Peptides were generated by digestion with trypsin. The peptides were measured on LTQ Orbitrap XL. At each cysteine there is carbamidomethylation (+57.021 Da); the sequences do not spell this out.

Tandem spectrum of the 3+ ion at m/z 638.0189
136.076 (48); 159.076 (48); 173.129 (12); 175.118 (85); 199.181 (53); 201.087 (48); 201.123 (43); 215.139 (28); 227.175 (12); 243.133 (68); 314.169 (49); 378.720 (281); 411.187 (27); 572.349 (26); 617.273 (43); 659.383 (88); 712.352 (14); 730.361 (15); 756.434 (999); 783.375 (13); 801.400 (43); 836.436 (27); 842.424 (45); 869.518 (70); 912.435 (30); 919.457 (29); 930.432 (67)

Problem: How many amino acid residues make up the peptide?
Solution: 18 residues.

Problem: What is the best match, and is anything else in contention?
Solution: SADETLLAELLPSVQGLR
Est. probability: 0.85
Other candidates: SADETLLAELLPSVQGIR (0.15)
The sequence fits with Ile and with Leu.

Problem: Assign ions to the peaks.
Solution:
y1	175.12
y5	572.35
y6	659.38
y7	756.43
y7 2+	378.72
y8	869.52
b2	159.08
b6	617.27
b7	730.36
b8	801.40
b9	930.43
b7-H2O	712.35
b9-H2O	912.44
int. LL-CO	199.18
int. AE	201.09
int. TL	215.14
int. LL	227.18
int. EL	243.13
int. LAE	314.17

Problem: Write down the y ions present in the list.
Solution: y1, y5, y6, y7 and y8.

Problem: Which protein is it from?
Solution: Aldehyde dehydrogenase (calB, Q88CR0), residues 68 to 85.